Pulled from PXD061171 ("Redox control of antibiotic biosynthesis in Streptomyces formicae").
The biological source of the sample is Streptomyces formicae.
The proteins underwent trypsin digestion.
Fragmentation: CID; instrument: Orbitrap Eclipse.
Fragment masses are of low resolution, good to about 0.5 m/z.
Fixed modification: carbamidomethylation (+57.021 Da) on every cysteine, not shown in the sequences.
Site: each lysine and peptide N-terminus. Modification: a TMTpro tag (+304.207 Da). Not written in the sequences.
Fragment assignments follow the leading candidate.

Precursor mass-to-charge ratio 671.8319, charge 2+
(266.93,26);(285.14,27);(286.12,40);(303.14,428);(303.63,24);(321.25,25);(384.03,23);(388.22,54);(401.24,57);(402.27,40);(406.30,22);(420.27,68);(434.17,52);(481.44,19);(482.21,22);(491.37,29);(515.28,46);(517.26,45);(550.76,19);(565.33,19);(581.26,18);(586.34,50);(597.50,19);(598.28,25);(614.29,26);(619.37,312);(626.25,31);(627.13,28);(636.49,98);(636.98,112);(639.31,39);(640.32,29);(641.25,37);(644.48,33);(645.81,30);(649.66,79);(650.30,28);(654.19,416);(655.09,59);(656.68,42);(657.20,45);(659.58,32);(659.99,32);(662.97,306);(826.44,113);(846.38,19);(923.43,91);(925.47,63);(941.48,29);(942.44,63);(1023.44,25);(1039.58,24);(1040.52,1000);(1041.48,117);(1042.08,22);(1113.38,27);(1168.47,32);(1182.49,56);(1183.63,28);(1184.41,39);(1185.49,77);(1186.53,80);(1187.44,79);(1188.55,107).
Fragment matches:
- 1040.52: b6
- 303.14: y2
- 662.97: prec-H2O++
- 1041.48: b6 isotope
- 826.44: b4
- 923.43: y7
- 420.27: b1
- 925.47: b5
- 401.24: y3-NH3
- 286.12: y2-NH3
- 1168.47: b7
- 285.14: y2-H2O
- 1023.44: b6-NH3
Leading candidate: DNYEVDQR
Posterior probability: 0.98
PTMs: only the fixed ones
Calculated mass: 1341.6485 Da
Error: +0.5 ppm
Explained intensity: 46%
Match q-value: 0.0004
Source protein: SAM-dependent methyltransferase (KY5_7753, A0A291QM27)
Observed mass: 1341.649 Da
Order not fixed by the main ion series: N2-E4